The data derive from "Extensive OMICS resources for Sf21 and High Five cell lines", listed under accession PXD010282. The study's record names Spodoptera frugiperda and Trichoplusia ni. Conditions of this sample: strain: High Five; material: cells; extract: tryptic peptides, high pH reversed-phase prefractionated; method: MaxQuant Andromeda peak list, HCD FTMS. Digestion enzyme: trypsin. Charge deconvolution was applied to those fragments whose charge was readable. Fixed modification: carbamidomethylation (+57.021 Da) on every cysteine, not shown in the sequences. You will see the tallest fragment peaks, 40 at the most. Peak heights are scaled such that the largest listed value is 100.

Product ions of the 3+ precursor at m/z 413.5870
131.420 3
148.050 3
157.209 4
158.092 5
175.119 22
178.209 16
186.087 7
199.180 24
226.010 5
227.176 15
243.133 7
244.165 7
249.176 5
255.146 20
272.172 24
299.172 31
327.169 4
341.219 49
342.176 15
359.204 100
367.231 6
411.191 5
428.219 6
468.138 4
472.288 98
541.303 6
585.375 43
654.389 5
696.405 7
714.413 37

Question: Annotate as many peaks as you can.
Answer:
175.119  y1+ +R
272.172  y2+ +P
359.204  y3+ +S
472.288  y4+ +I
585.375  y5+ +L
714.413  y6+ +E
227.176  b2+ +LI
341.219  b3+ +N
654.389  b6+ +AIE
158.092  y1-NH3+
255.146  y2-NH3+
342.176  y3-NH3+
696.405  y6-H2O+
199.180  a2+
186.087  int(NA)
243.133  int(IE)
299.172  int(INA)

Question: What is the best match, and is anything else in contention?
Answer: LINAIELISPR, 0.99

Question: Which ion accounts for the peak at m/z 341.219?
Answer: The ion b3+ gives the peak at m/z 341.219; it corresponds to the first 3 residues (LIN), charge 1+.